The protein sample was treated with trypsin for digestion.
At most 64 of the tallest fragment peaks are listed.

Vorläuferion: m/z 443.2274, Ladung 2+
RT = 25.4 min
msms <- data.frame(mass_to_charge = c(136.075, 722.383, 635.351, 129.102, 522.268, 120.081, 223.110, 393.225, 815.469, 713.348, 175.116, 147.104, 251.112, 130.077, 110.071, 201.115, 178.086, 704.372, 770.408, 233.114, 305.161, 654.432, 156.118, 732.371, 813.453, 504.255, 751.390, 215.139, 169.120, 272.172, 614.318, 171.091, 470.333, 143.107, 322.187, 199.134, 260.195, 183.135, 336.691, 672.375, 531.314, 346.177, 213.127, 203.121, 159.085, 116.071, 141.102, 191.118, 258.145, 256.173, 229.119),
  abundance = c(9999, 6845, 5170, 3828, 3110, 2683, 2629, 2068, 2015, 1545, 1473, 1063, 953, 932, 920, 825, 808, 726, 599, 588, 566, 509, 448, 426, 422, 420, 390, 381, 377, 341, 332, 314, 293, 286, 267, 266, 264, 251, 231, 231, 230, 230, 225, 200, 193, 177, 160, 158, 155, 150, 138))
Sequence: YSLEAFR
Confidence: very high, 99%
Modified residues: none; Monoisotopic mass: 884.4392 Da; Precursor mass error: +1.2 ppm; Intensity explained: 60%; Bond coverage: 5 of 6; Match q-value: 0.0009; Observed mass: 884.440 Da
Annotated peaks: 120.081 (Imm-F), 136.075 (Imm-Y), 223.110 (a2), 305.161 (y2-NH3), 322.187 (y2), 346.177 (b3-H2O), 393.225 (y3), 504.255 (y4-H2O), 522.268 (y4), 635.351 (y5), 704.372 (y6-H2O), 722.383 (y6)